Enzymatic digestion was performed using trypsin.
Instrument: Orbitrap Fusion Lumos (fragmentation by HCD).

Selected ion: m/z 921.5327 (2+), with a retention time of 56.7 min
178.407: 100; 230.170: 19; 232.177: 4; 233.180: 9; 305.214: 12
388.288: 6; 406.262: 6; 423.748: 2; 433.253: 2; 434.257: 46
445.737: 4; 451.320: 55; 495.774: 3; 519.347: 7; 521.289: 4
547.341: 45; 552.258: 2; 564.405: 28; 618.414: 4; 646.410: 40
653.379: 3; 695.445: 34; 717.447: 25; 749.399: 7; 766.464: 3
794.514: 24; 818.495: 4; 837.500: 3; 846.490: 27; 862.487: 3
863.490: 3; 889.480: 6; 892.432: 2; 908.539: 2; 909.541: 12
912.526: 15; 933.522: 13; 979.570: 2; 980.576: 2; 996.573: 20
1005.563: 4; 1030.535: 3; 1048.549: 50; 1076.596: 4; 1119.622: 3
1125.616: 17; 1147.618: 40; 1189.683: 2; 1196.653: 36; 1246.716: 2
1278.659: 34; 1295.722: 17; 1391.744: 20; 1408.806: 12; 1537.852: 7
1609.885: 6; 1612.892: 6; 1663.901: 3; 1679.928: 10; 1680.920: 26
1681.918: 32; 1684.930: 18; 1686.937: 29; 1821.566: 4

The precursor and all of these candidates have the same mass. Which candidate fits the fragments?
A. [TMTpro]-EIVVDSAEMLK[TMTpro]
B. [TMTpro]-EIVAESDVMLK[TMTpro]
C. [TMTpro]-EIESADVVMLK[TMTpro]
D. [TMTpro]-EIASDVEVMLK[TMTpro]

B
Ion matches (b and y): 12 for A, 20 for B, 12 for C and 12 for D.

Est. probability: 99%
Peak annotations:
- y1, 451.320
- y2, 564.405
- y3, 695.445
- y4, 794.514
- y5, 909.541
- y6, 996.573
- y7, 1125.616
- y8, 1196.653
- y9, 1295.722
- y10, 1408.806
- b1, 434.257
- b2, 547.341
- b3, 646.410
- b4, 717.447
- b5, 846.490
- b6, 933.522
- b7, 1048.549
- b8, 1147.618
- b9, 1278.659
- b10, 1391.744
- b7-H2O, 1030.535
- a1, 406.262
- a2, 519.347
- a3, 618.414
- a5, 818.495
- a8, 1119.622
- precursor-H2O^2, 912.526
- tag ion, 305.214